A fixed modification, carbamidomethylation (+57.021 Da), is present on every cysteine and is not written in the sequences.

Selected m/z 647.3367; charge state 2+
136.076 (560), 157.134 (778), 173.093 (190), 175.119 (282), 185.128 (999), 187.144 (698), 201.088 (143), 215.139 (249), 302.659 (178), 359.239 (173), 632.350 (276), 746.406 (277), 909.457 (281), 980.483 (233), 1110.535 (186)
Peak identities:
y(1) +R: 175.119
y(3) +AI: 359.239
y(5) +CL: 632.350
y(6) +N: 746.406
y(7) +Y: 909.457
y(8) +A: 980.483
b(2) +LA: 185.128
a(2): 157.134
int. AE-CO: 173.093
int. AE: 201.088
Y immonium: 136.076
Rank 1: LAEAYNCLAIR
ID confidence: 0.99
Elemental formula: C56H92N16O17S | Calculated monoisotopic mass: 1292.6547 Da | Precursor mass error: +3.2 ppm | Bond coverage: 7 of 10 | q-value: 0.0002 | Measured neutral mass: 1292.659 Da | Order taken from the database: L1-A2, C7-L8, A9-I10

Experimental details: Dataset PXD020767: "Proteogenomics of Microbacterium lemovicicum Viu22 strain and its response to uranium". The sample analysed here came from Microbacterium sp. LEw-1055. Digestion protease: trypsin. Run on Q Exactive HF.